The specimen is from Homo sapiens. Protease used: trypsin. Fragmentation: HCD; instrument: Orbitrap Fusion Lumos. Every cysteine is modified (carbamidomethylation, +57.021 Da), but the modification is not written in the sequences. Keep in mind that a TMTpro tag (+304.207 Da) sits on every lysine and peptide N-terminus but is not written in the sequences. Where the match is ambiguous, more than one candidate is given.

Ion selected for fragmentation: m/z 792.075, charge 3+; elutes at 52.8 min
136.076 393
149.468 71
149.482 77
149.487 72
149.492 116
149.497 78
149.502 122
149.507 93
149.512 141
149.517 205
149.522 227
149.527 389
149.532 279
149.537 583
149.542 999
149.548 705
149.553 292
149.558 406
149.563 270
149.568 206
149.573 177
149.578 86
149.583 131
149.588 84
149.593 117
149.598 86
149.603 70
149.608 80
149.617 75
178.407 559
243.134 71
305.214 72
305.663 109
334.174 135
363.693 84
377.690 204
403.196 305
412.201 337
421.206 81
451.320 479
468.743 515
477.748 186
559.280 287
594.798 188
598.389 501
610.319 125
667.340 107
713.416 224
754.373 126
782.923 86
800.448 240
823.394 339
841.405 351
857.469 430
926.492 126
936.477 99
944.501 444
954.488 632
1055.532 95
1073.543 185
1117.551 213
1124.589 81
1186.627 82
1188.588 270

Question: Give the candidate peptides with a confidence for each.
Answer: SAM(+15.99)GSSLYALESGSDFK (prob. 0.99)

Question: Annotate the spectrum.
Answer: [(136.076, "Imm-Y"), (305.214, "tag ion"), (451.320, "y1"), (598.389, "y2"), (610.319, "b3"), (667.340, "b4"), (713.416, "y3"), (754.373, "b5"), (800.448, "y4"), (823.394, "b6-H2O"), (841.405, "b6"), (857.469, "y5"), (926.492, "y6-H2O"), (936.477, "b7-H2O"), (944.501, "y6"), (954.488, "b7"), (1055.532, "y7-H2O"), (1073.543, "y7"), (1117.551, "b8"), (1124.589, "b9-CH4SO"), (1186.627, "y8"), (1188.588, "b9")]